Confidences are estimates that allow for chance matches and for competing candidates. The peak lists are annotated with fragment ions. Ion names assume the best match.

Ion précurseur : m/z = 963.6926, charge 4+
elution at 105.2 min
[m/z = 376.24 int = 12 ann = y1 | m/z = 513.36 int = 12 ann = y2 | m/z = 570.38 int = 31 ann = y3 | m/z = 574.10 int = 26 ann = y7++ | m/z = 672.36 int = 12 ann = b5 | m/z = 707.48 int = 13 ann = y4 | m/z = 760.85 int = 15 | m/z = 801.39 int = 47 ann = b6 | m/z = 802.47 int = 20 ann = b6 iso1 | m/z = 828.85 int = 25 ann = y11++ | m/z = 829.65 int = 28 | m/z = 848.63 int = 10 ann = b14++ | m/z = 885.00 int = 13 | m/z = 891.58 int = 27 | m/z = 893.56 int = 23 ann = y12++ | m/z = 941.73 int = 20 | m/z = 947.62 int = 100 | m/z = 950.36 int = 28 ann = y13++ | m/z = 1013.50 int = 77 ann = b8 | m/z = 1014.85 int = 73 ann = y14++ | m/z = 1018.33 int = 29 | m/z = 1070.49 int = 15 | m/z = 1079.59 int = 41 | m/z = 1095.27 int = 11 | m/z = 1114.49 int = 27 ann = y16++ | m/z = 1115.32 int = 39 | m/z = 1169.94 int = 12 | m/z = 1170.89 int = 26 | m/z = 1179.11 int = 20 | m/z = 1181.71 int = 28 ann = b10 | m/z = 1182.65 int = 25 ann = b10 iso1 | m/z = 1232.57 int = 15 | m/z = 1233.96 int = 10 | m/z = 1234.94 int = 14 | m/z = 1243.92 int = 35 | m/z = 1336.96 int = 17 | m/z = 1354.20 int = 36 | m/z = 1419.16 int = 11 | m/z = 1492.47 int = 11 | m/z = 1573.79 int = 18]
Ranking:
1) [TMT6plex]-AGEGQEPDPAWEQAEELEHEEDEFYHGHK[TMT6plex] (99%)
PTMs: a TMT 6/10/11-plex tag on the N-terminus and a TMT 6/10/11-plex tag on K29
Theoretical neutral mass: 3850.7389 Da
Precursor error: +0.6 ppm
Matched intensity: 47%
Cleavages seen: 15 of 28
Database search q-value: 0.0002
Protein match: Hyaluronan/mRNA-binding protein domain-containing protein (PAPYR_10430, A0ABQ8U5Z8)
Residues: 164-192
Observed mass: 3850.741 Da
Order not shown by the fragments: A1-Q5, P7-D8, P9-A10, W11-Q13, H19-D22, E23-Y25

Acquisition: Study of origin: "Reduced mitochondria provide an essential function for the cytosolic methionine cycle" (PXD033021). The sample was sourced from Paratrimastix pyriformis. Conditions of this sample: material: cells; tmt channels: differential centrifugation subcellular fractions (LOPIT). The protease used was trypsin. These are CID spectra acquired on Orbitrap Fusion. Expect fragment mass errors of up to 0.5 m/z.